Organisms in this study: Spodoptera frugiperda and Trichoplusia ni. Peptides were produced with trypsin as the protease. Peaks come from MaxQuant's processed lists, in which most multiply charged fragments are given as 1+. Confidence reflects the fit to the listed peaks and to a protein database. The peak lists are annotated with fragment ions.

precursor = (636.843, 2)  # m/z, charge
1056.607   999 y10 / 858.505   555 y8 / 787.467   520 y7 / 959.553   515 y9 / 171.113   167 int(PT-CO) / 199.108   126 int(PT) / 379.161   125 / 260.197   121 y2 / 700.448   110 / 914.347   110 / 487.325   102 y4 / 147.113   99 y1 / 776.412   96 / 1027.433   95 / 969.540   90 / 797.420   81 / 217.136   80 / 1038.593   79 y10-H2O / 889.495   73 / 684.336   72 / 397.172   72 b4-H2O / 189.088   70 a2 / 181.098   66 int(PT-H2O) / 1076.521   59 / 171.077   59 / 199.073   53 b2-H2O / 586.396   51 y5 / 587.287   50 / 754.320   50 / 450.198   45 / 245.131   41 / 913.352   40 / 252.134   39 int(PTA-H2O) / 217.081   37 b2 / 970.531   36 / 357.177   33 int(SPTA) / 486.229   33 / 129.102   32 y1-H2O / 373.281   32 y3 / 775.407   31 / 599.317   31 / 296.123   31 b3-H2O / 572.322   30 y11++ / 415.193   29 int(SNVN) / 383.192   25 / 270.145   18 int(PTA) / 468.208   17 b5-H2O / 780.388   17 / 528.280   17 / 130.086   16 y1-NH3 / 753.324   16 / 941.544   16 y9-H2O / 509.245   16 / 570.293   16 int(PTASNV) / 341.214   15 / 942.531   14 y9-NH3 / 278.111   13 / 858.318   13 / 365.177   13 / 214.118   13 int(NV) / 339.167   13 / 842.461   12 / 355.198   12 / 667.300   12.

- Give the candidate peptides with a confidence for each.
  {"ESPTASNVNILK": 0.99}

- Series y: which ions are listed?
  y1, y2, y3, y4, y5, y7, y8, y9, y10 and y11.

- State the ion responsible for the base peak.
  Ion y10 is the peak at m/z 1056.607: the last 10 residues (PTASNVNILK), charge 1+.

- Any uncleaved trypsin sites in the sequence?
  No, none.

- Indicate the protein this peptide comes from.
  Protoporphyrinogen oxidase (LOC113501306, A0A7E5WBY4, Trichoplusia ni), residues 405 to 416 (not unique: other genes encoding it, 1).